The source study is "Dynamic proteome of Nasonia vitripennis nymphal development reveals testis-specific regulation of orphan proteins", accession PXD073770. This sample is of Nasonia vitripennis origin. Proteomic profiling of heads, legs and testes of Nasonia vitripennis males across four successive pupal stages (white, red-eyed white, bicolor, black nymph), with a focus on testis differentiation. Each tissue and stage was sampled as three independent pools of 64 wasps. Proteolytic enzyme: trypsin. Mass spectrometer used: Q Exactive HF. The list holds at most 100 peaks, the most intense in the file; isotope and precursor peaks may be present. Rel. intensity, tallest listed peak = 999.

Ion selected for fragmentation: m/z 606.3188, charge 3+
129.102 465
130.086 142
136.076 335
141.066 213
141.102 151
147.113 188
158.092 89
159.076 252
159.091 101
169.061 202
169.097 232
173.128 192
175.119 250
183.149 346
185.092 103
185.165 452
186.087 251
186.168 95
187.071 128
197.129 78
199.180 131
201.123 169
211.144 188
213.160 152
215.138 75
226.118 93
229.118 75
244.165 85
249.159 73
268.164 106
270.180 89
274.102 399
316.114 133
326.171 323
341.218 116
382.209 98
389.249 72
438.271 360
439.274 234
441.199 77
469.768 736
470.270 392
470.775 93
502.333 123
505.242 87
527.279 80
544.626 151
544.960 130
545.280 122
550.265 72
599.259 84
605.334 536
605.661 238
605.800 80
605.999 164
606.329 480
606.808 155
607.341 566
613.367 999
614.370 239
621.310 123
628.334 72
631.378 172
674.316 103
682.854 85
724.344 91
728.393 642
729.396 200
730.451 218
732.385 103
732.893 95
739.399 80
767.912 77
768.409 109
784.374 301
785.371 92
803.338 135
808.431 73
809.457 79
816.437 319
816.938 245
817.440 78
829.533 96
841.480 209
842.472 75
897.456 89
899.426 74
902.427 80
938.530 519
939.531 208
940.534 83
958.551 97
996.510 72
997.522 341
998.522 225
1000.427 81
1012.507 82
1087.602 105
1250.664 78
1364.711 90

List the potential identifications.
1. ANPAVNYEEVVELNKK, 99%

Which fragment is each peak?
613.367 -> y5-18, 129.102 -> y1-18, 136.076 -> imm(Y), 816.437 -> y14^2, 186.087 -> b2, 816.938 -> y14^2 isotope, 614.370 -> y5-18 isotope, 730.451 -> y6, 169.061 -> b2-17, 147.113 -> y1, 631.378 -> y5, 544.626 -> y14^3, 130.086 -> y1-17, 544.960 -> y14^3 isotope, 502.333 -> y4, 768.409 -> y13^2 isotope, 268.164 -> internal-PAV, 1087.602 -> y9, 732.385 -> y12^2, 674.316 -> internal-PAVNYE, 382.209 -> internal-NPAV, 958.551 -> y8, 732.893 -> y12^2 isotope, 1364.711 -> y11, 158.092 -> a2, 682.854 -> y11^2, 1250.664 -> y10, 817.440 -> y14^2 2nd isotope, 767.912 -> y13^2, 389.249 -> y3, 550.265 -> b6-17